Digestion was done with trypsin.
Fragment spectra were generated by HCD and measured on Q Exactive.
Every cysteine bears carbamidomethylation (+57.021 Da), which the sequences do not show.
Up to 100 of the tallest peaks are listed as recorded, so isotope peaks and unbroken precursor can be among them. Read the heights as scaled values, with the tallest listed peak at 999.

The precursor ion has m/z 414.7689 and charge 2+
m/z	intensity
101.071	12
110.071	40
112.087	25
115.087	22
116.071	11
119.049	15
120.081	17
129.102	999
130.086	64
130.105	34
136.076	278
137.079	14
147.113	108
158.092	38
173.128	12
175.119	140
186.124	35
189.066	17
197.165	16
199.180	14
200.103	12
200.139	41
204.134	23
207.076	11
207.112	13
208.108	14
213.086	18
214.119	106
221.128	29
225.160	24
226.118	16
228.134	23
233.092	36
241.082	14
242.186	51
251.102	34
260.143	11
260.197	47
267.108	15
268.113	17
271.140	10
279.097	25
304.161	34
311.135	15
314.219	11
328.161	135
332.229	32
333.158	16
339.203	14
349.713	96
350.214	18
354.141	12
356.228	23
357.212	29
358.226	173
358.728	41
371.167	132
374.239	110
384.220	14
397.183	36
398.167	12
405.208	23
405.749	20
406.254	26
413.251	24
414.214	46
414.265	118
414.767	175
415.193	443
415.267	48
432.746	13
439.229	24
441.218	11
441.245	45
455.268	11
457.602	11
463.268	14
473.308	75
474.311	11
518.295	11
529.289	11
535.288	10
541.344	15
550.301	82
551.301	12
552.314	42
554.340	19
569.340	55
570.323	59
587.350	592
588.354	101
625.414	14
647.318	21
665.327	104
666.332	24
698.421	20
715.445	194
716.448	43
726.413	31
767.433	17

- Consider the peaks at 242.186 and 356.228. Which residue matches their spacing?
  The separation is 114.042, consistent with asparagine (N) at residue mass 114.043.

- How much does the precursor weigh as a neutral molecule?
  827.523 Da, the result of (m/z minus 1.00728) times 2.

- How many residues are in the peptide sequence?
  A total of 7 residues.

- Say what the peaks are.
  129.102 [y1-H2O]; 587.350 [y5]; 715.445 [y6]; 414.767 [prec^2]; 358.226 [y6^2]; 328.161 [int(NVN)]; 374.239 [y3]; 147.113 [y1]; 588.354 [y5 M+1]; 349.713 [y6-NH3^2]; 473.308 [y4]; 130.086 [y1-NH3]; 570.323 [y5-NH3]; 569.340 [b5]; 242.186 [b2]; 415.267 [prec^2 M+1]; 260.197 [y2]; 441.245 [int(NVNI)]; 716.448 [y6 M+1]; 552.314 [b5-NH3]; 358.728 [y6^2 M+1]; 130.105 [y1-H2O M+1]; 357.212 [y3-NH3]; 406.254 [prec-NH3^2]; 225.160 [b2-NH3]; 356.228 [b3]; 698.421 [y6-NH3]; 350.214 [y6-NH3^2 M+1]; 541.344 [a5]; 339.203 [b3-NH3]; 474.311 [y4 M+1]

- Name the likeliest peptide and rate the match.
  LKNVNIK, near certain, 99%

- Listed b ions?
  b2, b3 and b5.

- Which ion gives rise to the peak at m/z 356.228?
  That's b3 at m/z 356.228, in other words the first 3 residues (LKN), charge 1+.

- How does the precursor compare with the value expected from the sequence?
  Computed m/z 414.7687, giving +0.4 ppm error.